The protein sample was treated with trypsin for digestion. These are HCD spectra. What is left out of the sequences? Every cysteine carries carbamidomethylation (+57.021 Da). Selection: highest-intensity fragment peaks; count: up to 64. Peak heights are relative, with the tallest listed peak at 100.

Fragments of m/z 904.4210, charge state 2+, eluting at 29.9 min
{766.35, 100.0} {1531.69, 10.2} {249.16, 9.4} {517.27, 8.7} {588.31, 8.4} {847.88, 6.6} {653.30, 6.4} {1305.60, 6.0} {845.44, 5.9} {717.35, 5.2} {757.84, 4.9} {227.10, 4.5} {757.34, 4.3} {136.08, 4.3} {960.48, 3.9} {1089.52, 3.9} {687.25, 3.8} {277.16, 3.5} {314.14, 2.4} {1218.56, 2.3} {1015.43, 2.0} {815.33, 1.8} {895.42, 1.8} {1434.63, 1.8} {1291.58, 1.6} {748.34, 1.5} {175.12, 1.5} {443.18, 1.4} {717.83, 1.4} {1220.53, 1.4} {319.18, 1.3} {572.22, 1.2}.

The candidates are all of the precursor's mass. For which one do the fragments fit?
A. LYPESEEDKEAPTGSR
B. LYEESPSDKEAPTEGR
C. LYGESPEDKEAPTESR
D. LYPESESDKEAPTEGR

Option A. Ion matches (b and y): 19 for A, 6 for B, 5 for C and 11 for D.

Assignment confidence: 99%
Assigned peaks:
- immonium Y, 136.08
- y1+, 175.12
- int(PE), 227.10
- a2+, 249.16
- b2+, 277.16
- int(PES), 314.14
- y3+, 319.18
- int(PESE), 443.18
- y5+, 517.27
- y6+, 588.31
- y12++, 653.30
- int(PESEED), 687.25
- y7+, 717.35
- y13++, 717.83
- y14-H2O++, 757.34
- y14-NH3++, 757.84
- y14++, 766.35
- y8+, 845.44
- y15++, 847.88
- prec-H2O++, 895.42
- y9+, 960.48
- y10+, 1089.52
- y11+, 1218.56
- b10+, 1220.53
- b11+, 1291.58
- y12+, 1305.60
- y13+, 1434.63
- y14+, 1531.69